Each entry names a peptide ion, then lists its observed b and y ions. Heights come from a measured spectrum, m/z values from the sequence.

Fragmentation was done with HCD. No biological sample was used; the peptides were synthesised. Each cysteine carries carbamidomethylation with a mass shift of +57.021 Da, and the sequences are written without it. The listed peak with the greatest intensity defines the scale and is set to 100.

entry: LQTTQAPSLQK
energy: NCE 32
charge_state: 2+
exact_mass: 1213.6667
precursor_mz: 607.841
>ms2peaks
147.113 <9> = y1
242.150 <71> = b2
275.171 <9> = y2
343.198 <11> = b3
388.255 <5> = y3
436.745 <1> = y8++
444.245 <3> = b4
475.287 <5> = y4
487.269 <1> = y9++
551.299 <1> = y10++
572.340 <77> = y5
643.377 <40> = y6
771.436 <15> = y7
827.426 <3> = b8
872.484 <31> = y8
973.531 <100> = y9
1068.568 <1> = b10
1101.590 <2> = y10

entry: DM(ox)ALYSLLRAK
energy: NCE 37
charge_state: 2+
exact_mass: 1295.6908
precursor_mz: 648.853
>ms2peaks
147.113 <5> = y1
218.150 <4> = y2
263.070 <98> = b2
334.107 <89> = b3
374.251 <10> = y3
425.761 <2> = y7++
447.191 <6> = b4
482.303 <2> = y8++
487.335 <12> = y4
517.821 <1> = y9++
591.339 <1> = y10++
600.419 <12> = y5
687.451 <59> = y6
850.515 <100> = y7
963.599 <36> = y8
1034.636 <39> = y9

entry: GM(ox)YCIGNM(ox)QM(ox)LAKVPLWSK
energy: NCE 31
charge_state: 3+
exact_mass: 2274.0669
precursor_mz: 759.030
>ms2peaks
147.113 <19> = y1
205.064 <83> = b2
234.145 <34> = y2
368.127 <26> = b3
420.224 <29> = y3
528.158 <12> = b4
533.308 <3> = y4
594.844 <2> = y10++
630.361 <100> = y5
641.242 <5> = b5
658.873 <3> = y11++
729.429 <21> = y6
732.391 <10> = y12++
789.413 <9> = y13++
817.923 <77> = y14++
857.524 <13> = y7
874.465 <39> = y15++
928.561 <16> = y8
954.481 <17> = y16++
1036.012 <19> = y17++
1041.646 <9> = y9

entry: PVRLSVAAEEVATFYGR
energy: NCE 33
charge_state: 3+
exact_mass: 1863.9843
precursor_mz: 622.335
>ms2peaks
175.119 <33> = y1
197.128 <57> = b2
232.140 <3> = y2
395.204 <5> = y3
397.748 <3> = b8++
462.269 <13> = b9++
526.790 <9> = b10++
542.272 <13> = y4
643.320 <21> = y5
714.357 <31> = y6
723.451 <11> = b7
794.488 <4> = b8
813.425 <13> = y7
834.939 <100> = y15++
884.473 <34> = y16++
923.531 <9> = b9
942.468 <5> = y8
1052.573 <19> = b10

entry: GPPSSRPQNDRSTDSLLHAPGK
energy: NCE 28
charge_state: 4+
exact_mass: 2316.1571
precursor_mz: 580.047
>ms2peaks
147.113 <2> = y1
155.081 <7> = b2
204.134 <1> = y2
255.145 <1> = y5++
301.187 <8> = y3
372.224 <2> = y4
411.745 <1> = y8++
509.283 <2> = y5
603.634 <1> = b17+++
641.349 <1> = y12++
649.321 <1> = b18+++
660.340 <1> = y18+++
673.000 <1> = b19+++
689.351 <5> = y19+++
705.351 <1> = b20+++
721.702 <100> = y20+++
724.358 <1> = b21+++
748.348 <3> = b14++
755.884 <1> = y14++
791.864 <1> = b15++
819.913 <1> = y15++
822.483 <1> = y8
848.406 <3> = b16++
904.948 <3> = b17++

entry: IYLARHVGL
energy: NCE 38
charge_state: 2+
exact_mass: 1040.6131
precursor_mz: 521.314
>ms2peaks
132.102 <9> = y1
189.123 <7> = y2
277.155 <21> = b2
288.192 <2> = y3
326.698 <2> = y6++
377.722 <3> = b6++
383.240 <5> = y7++
425.251 <10> = y4
455.767 <2> = b8++
581.352 <9> = y5
617.377 <17> = b5
652.389 <59> = y6
754.436 <20> = b6
765.473 <100> = y7
910.526 <3> = b8
928.536 <63> = y8

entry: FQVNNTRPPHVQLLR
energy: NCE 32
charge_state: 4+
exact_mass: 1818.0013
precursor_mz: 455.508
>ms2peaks
175.119 <15> = y1
265.176 <1> = y4++
276.134 <24> = b2
288.203 <5> = y2
314.711 <5> = y5++
375.203 <2> = b3
383.240 <2> = y6++
401.287 <17> = y3
406.247 <2> = y10+++
430.722 <2> = b7++
431.767 <3> = y7++
444.262 <3> = y11+++
479.249 <3> = b8++
480.293 <19> = y8++
482.276 <19> = y12+++
515.299 <29> = y13+++
529.346 <35> = y4
557.985 <2> = y14+++
558.343 <12> = y9++
596.305 <2> = b10++
608.867 <23> = y10++
628.414 <31> = y5
665.889 <54> = y11++
722.910 <100> = y12++
765.473 <6> = y6
772.444 <6> = y13++
862.526 <4> = y7
959.578 <8> = y8

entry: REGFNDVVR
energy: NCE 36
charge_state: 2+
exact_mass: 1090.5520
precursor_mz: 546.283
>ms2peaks
175.119 <66> = y1
274.187 <6> = y2
286.151 <4> = b2
302.646 <2> = b5++
343.172 <2> = b3
360.159 <5> = b6++
373.256 <60> = y3
488.283 <3> = y4
490.241 <5> = b4
602.326 <4> = y5
604.284 <8> = b5
719.311 <100> = b6
749.394 <3> = y6
806.416 <22> = y7
818.379 <28> = b7
917.448 <15> = b8
935.458 <22> = y8

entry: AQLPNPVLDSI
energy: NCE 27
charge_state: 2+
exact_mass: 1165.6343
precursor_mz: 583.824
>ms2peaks
132.102 <47> = y1
200.103 <100> = b2
219.134 <60> = y2
313.187 <25> = b3
524.283 <30> = b5
643.366 <46> = y6
720.404 <58> = b7
833.488 <20> = b8
854.462 <27> = y8
1035.547 <15> = b10